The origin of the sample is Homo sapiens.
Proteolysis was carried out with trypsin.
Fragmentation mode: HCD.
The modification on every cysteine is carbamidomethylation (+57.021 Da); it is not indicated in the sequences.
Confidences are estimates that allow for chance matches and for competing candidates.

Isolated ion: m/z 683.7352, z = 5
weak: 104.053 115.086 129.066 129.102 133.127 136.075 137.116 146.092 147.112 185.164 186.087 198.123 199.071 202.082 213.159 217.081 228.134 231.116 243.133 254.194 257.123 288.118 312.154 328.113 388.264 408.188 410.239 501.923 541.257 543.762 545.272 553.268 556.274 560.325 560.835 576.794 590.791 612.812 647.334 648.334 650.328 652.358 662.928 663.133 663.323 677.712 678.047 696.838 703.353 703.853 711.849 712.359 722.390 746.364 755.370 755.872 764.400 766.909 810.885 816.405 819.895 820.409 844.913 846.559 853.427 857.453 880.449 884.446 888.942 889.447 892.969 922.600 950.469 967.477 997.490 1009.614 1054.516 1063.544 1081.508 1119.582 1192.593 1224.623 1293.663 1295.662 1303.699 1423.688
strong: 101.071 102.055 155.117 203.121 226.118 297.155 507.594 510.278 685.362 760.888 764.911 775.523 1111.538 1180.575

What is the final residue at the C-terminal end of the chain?
Lysine [K].

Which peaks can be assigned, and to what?
  147.112 y1 +K
  722.390 y6
  880.449 y8 +GT
  967.477 y9 +S
  1054.516 y10 +S
  1111.538 y11 +G
  556.274 y11^2+
  1224.623 y12 +L
  612.812 y12^2+
  1295.662 y13 +A
  648.334 y13^2+
  712.359 y14^2+ +Q
  760.888 y15^2+ +P
  507.594 y15^3+
  853.427 y17^2+ +GQ
  888.942 y18^2+ +A
  231.116 b2 +VM
  545.272 b5 +SNL
  1081.508 b10
  541.257 b10^2+
  1180.575 b11 +V
  590.791 b11^2+
  1293.663 b12 +L
  647.334 b12^2+
  711.849 b13^2+ +E
  755.370 b14^2+ +S
  819.895 b15^2+ +E
  129.102 y1-18
  703.853 y14-17^2+
  816.405 y16-17^2+
  844.913 y17-17^2+
  746.364 b14-18^2+
  810.885 b15-18^2+
  203.121 a2
  129.066 int(AG)
  185.164 int(LV-28)
  186.087 int(GQ)
  198.123 int(QP-28)
  199.071 int(ES-18)
  202.082 int(SN)
  213.159 int(LV)
  217.081 int(ES)
  226.118 int(QP)
  228.134 int(NL)
  243.133 int(LE)
  257.123 int(AGQ)
  288.118 int(SEA)
  297.155 int(PQA)
  410.239 int(PQAL)
  101.071 imm Q
  102.055 imm E
  104.053 imm M
  755.872 b14^2+ isotope
  889.447 y18^2+ isotope

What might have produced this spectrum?
- VMSNLVEHNGVLESEAGQPQALGSSGTCSSLKK (0.99)

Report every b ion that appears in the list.
b2, b5, b10, b11, b12, b13, b14 and b15.

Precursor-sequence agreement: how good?
The calculated value is m/z 683.7384, and the resulting error is -4.7 ppm.